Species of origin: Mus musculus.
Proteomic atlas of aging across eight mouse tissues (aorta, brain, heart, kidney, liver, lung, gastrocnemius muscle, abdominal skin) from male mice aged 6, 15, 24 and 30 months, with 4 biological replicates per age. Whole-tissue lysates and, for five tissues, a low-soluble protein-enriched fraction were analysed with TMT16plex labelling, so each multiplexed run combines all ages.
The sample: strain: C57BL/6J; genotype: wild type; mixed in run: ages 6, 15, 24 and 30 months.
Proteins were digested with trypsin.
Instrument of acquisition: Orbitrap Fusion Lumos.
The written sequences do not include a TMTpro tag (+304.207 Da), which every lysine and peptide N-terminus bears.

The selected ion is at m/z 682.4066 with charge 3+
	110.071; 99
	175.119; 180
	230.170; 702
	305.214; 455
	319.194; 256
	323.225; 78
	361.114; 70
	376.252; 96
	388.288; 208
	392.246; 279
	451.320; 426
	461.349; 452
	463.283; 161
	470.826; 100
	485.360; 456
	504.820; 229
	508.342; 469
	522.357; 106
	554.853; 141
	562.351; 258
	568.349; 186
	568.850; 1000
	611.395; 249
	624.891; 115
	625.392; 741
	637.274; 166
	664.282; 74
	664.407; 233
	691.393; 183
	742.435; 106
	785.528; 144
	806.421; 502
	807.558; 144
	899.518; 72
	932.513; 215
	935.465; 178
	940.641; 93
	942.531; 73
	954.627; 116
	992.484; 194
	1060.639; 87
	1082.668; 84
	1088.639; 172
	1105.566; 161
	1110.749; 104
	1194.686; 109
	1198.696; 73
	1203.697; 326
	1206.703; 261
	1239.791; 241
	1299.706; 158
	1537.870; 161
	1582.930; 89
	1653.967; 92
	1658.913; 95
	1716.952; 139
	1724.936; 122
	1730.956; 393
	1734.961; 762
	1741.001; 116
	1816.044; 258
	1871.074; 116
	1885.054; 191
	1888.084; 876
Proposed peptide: SAVEDEGLKGK
Certainty: 99%
Modifications: only the fixed ones
Precursor mass error: -0.3 ppm
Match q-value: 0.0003
What each peak is:
305.214 → tag ion
392.246 → b1
451.320 → y1
463.283 → b2
470.826 → y3²⁺
508.342 → y2
562.351 → b3
611.395 → y6-H2O²⁺
691.393 → b4
742.435 → y8²⁺
806.421 → b5
935.465 → b6
940.641 → y3
992.484 → b7
1105.566 → b8
1110.749 → y5
1239.791 → y6
1537.870 → b9
1582.930 → y9
1653.967 → y10